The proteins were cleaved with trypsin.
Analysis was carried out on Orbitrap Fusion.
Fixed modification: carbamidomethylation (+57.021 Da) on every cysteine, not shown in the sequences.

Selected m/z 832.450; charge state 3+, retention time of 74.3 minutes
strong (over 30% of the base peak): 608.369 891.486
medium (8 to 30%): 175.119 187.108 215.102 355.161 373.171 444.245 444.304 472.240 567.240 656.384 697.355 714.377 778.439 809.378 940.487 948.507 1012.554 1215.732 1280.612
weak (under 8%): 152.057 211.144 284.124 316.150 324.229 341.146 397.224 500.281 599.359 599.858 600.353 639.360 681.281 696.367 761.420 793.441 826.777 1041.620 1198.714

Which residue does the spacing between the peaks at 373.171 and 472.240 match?
The step is 99.069; valine (V) has residue mass 99.068 and matches it.

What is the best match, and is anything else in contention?
DVTGVKNPEGPADPLIVHPDIRR
Confidence: 99%

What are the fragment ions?
ion	m/z
y1	175.119
a2	187.108
internal-PL	211.144
b2	215.102
internal-PEG	284.124
b3	316.150
internal-PLI	324.229
internal-NPE	341.146
b4-H2O	355.161
b4	373.171
y6²⁺	397.224
a5	444.245
y3	444.304
b5	472.240
internal-PEGPAD	567.240
y10-H2O²⁺	599.359
y10-NH3²⁺	599.858
y10-NH3²⁺ iso1	600.353
y10²⁺	608.369
y5-NH3	639.360
y5	656.384
b7-H2O	696.367
b7-NH3	697.355
b7	714.377
y14²⁺	778.439
y6	793.441
precursor-NH3³⁺	826.777
y16²⁺	891.486
y17²⁺	948.507
y18²⁺	1012.554
y10-NH3	1198.714
y10	1215.732
b13	1280.612